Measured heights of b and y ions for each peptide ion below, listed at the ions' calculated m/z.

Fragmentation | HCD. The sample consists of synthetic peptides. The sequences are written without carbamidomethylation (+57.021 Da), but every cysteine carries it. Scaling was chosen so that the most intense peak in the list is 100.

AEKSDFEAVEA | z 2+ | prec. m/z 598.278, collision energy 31
1106.500 ... 1 "b10+"
995.468 ... 2 "y9+"
977.457 ... 21 "b9+"
878.389 ... 62 "b8+"
807.352 ... 23 "b7+"
678.309 ... 26 "b6+"
531.241 ... 6 "b5+"
518.246 ... 1 "y5+"
489.232 ... 1 "b9++"
439.698 ... 12 "b8++"
416.214 ... 2 "b4+"
404.180 ... 9 "b7++"
389.203 ... 1 "y4+"
339.658 ... 1 "b6++"
329.182 ... 2 "b3+"
318.166 ... 3 "y3+"
219.098 ... 14 "y2+"
201.087 ... 100 "b2+"

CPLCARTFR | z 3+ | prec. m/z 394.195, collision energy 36
923.488 ... 1 "y7+"
810.404 ... 3 "y6+"
510.774 ... 57 "y8++"
462.248 ... 100 "y7++"
423.235 ... 20 "y3+"
405.706 ... 52 "y6++"
371.175 ... 7 "b3+"
325.690 ... 16 "y5++"
322.187 ... 9 "y2+"
290.172 ... 2 "y4++"
175.119 ... 39 "y1+"

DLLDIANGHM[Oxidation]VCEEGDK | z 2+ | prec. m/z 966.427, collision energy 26
1590.652 ... 12 "y14+"
1484.651 ... 10 "b13+"
1475.625 ... 12 "y13+"
1362.541 ... 70 "y12+"
1291.504 ... 53 "y11+"
1177.461 ... 42 "y10+"
1120.440 ... 16 "y9+"
1096.509 ... 12 "b10+"
983.381 ... 38 "y8+"
908.914 ... 29 "y16++"
852.372 ... 35 "y15++"
836.345 ... 22 "y7+"
812.415 ... 12 "b8+"
795.830 ... 38 "y14++"
738.316 ... 69 "y13++"
737.277 ... 35 "y6+"
681.774 ... 25 "y12++"
646.256 ... 19 "y11++"
641.350 ... 22 "b6+"
577.246 ... 12 "y5+"
570.313 ... 29 "b5+"
457.229 ... 100 "b4+"
448.204 ... 26 "y4+"
342.202 ... 26 "b3+"
319.161 ... 34 "y3+"
229.118 ... 67 "b2+"
147.113 ... 15 "y1+"

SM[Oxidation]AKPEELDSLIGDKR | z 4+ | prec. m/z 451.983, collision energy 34
1274.659 ... 1 "y11+"
1145.616 ... 3 "y10+"
1104.488 ... 4 "b10+"
1016.573 ... 3 "y9+"
903.489 ... 8 "y8+"
902.429 ... 2 "b8+"
789.345 ... 7 "b7+"
788.462 ... 9 "y7+"
701.430 ... 6 "y6+"
686.359 ... 20 "y12++"
660.302 ... 3 "b6+"
637.833 ... 3 "y11++"
588.346 ... 51 "y5+"
573.312 ... 5 "y10++"
552.747 ... 4 "b10++"
509.232 ... 8 "b9++"
508.790 ... 6 "y9++"
500.607 ... 2 "y13+++"
475.262 ... 93 "y4+"
457.909 ... 5 "y12+++"
452.248 ... 15 "y8++"
434.207 ... 2 "b4+"
418.241 ... 7 "y3+"
395.176 ... 3 "b7++"
394.735 ... 7 "y7++"
351.219 ... 3 "y6++"
306.112 ... 5 "b3+"
303.214 ... 100 "y2+"
294.677 ... 13 "y5++"
238.135 ... 7 "y4++"
235.075 ... 13 "b2+"
209.624 ... 2 "y3++"
175.119 ... 22 "y1+"
159.092 ... 1 "y4+++"
152.111 ... 2 "y2++"

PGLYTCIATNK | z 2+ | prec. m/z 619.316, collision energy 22
1140.572 ... 54 "y10+"
1091.519 ... 10 "b10+"
1083.550 ... 34 "y9+"
977.476 ... 21 "b9+"
970.466 ... 100 "y8+"
876.428 ... 23 "b8+"
807.403 ... 95 "y7+"
805.391 ... 28 "b7+"
706.355 ... 37 "y6+"
692.307 ... 8 "b6+"
570.790 ... 3 "y10++"
546.325 ... 9 "y5+"
542.279 ... 4 "y9++"
532.277 ... 16 "b5+"
433.241 ... 37 "y4+"
431.229 ... 44 "b4+"
362.203 ... 33 "y3+"
268.166 ... 80 "b3+"
261.156 ... 25 "y2+"
155.081 ... 53 "b2+"
147.113 ... 15 "y1+"